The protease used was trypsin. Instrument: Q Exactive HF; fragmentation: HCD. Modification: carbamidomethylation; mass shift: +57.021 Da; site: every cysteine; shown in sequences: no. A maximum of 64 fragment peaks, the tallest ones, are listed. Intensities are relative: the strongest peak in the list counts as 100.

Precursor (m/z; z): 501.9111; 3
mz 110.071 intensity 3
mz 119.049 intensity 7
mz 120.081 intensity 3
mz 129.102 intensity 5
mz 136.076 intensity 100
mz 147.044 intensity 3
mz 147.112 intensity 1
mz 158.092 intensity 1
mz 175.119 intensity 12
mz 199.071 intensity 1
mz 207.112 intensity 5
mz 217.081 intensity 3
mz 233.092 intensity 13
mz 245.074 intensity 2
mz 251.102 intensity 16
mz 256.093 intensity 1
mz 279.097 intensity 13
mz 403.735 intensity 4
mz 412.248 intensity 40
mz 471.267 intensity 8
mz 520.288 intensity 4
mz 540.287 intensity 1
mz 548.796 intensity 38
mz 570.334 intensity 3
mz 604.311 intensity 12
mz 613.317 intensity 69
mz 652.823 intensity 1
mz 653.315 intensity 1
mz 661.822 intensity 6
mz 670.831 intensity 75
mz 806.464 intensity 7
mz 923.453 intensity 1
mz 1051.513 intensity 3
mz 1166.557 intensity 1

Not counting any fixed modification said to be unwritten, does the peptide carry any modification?
No, none.

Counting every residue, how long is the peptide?
A total of 13 residues.

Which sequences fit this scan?
1. YDEGSEPRVPAQR (prob. 99%)

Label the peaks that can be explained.
136.076 = immonium Y; 670.831 = y12^2+; 613.317 = y11^2+; 412.248 = y7^2+; 548.796 = y10^2+; 251.102 = a2; 279.097 = b2; 604.311 = y11-18^2+; 175.119 = y1; 471.267 = y4; 806.464 = y7-17; 661.822 = y12-18^2+; 520.288 = y9^2+; 403.735 = y7-17^2+; 217.081 = SE internal; 570.334 = y5; 245.074 = DE internal; 158.092 = y1-17; 540.287 = y10-17^2+; 199.071 = SE-18 internal

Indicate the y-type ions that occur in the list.
y1, y4, y5, y7, y9, y10, y11 and y12.

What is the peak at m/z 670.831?
m/z 670.831 = y12^2+; the last 12 residues (DEGSEPRVPAQR), charge 2+.